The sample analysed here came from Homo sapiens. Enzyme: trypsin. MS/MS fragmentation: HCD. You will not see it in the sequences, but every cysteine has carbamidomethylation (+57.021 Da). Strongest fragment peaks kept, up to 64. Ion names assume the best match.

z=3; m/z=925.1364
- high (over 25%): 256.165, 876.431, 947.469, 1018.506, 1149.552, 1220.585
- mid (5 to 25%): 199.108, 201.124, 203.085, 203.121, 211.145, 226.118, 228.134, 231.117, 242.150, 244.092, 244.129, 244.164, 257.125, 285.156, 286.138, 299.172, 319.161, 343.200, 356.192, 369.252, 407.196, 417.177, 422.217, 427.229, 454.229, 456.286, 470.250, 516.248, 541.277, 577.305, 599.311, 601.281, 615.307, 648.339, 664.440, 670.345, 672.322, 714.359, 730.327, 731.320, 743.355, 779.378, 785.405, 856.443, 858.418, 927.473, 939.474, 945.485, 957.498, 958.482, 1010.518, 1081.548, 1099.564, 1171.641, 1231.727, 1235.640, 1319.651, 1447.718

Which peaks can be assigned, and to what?
407.196 is y_3 | 577.305 is y_5 | 648.339 is y_6 | 779.378 is y_7 | 876.431 is y_8 | 947.469 is y_9 | 1018.506 is y_10 | 1149.552 is y_11 | 1220.585 is y_12 | 1319.651 is y_13 | 1447.718 is y_15 | 256.165 is b_3 | 369.252 is b_4 | 456.286 is b_5 | 714.359 is b_7 | 785.405 is b_8 | 856.443 is b_9 | 957.498 is b_10 | 1099.564 is b_12 | 858.418 is y_8-H2O | 939.474 is b_10-H2O | 1010.518 is b_11-H2O | 1081.548 is b_12-H2O | 201.124 is internal IS | 203.085 is internal AM | 226.118 is internal AAT-H2O | 228.134 is internal VQ | 242.150 is internal AAV | 244.129 is internal AAT | 257.125 is internal QGA | 285.156 is internal VQG | 299.172 is internal AVQ | 343.200 is internal TAAV | 356.192 is internal AVQG | 601.281 is internal PMAGLM

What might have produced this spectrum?
GVVISEEAATAAVQGAVAMAAPMAGLMEK (high)

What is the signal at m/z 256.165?
The annotation at m/z 256.165 is b_3, which stands for the first 3 residues (GVV), charge 1+.

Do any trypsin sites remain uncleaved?
It has none.